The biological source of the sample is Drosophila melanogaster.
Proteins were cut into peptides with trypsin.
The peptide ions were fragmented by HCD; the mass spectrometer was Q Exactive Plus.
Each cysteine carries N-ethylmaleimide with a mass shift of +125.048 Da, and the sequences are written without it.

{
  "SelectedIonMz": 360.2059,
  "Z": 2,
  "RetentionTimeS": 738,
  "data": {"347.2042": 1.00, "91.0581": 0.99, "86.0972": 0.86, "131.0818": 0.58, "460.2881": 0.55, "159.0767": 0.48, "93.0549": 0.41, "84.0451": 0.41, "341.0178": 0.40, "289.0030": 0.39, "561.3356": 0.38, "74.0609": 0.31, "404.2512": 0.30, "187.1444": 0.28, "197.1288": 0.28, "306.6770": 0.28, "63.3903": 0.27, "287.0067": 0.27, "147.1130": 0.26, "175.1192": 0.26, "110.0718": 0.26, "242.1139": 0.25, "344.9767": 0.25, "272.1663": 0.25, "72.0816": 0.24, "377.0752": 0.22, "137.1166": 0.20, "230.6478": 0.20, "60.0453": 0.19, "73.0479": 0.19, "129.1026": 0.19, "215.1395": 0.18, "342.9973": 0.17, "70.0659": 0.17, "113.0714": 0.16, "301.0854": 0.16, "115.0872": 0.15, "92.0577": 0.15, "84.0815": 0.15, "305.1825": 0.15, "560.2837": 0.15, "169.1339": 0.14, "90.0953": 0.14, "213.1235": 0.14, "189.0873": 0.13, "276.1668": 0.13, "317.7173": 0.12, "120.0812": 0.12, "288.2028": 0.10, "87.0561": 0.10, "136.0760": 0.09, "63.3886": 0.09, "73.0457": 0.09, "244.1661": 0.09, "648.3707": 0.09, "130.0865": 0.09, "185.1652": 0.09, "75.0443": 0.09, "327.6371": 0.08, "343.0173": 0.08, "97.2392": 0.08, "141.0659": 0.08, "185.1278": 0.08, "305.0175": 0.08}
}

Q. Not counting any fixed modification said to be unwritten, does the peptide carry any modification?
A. Modifications to report: none.

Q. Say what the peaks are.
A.
175.1192 → y_1+ +R
276.1668 → y_2+ +T
347.2042 → y_3+ +A
460.2881 → y_4+ +I
230.6478 → y_4++
561.3356 → y_5+ +T
648.3707 → y_6+ +S
159.0767 → b_2+ +AS
272.1663 → y_5-H2O++
141.0659 → b_2-H2O+
242.1139 → b_3-H2O+
131.0818 → a_2+
60.0453 → immonium S
74.0609 → immonium T
86.0972 → immonium L/I

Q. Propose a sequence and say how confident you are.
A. ASTIATR
Est. probability: 99%